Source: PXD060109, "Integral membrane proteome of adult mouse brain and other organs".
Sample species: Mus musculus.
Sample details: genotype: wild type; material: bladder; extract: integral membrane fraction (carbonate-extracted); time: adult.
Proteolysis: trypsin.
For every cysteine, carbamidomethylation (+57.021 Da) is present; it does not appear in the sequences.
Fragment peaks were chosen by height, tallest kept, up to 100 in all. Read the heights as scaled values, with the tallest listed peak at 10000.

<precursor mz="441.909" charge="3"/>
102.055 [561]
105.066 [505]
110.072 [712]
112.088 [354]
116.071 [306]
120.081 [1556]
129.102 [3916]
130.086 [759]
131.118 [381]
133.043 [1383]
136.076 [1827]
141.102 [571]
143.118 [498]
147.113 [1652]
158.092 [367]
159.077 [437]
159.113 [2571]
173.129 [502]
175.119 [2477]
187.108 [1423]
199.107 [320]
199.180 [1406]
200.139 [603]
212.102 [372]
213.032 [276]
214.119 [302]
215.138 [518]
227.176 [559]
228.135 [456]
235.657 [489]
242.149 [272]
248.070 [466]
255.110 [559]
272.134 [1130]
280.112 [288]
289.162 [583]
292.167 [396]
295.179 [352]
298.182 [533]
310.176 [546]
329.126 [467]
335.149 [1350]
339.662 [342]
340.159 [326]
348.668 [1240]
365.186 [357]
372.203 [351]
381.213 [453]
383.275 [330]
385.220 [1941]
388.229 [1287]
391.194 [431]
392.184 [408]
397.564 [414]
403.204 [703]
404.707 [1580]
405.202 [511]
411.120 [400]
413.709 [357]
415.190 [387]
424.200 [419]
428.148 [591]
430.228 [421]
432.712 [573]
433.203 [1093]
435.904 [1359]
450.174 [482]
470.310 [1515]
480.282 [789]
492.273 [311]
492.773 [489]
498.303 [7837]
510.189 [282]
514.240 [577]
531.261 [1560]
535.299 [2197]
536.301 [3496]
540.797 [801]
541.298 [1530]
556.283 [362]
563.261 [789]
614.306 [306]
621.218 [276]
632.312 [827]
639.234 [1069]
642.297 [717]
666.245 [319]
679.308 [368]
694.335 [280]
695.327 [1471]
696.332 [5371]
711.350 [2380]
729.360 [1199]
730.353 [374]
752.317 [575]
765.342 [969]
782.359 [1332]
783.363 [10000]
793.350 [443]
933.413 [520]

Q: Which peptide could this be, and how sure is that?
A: DRLLPPTQNNR, confident

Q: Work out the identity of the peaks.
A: 112.088 immonium R-NH3, 158.092 y1-NH3, 175.119 y1, 255.110 b2-NH3, 272.134 b2, 289.162 y2, 298.182 b5^2+, 365.186 y6^2+, 383.275 int. RLL, 385.220 b3, 388.229 b7-H2O^2+, 403.204 y3, 404.707 y7-H2O^2+, 405.202 y7-NH3^2+, 413.709 y7^2+, 435.904 precursor-H2O^3+, 470.310 a4, 498.303 b4, 514.240 y4-NH3, 531.261 y4, 614.306 y5-H2O, 632.312 y5, 711.350 y6-H2O, 729.360 y6

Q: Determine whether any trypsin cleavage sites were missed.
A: Missed after R2; count 1.

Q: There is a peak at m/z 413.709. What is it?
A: The m/z 413.709 peak is y7^2+, meaning the last 7 residues (PPTQNNR), charge 2+.

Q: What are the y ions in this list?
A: y1, y2, y3, y4, y5, y6 and y7.

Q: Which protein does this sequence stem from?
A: Collagen alpha-1(VI) chain (Col6a1, Q04857), residues 711 to 721.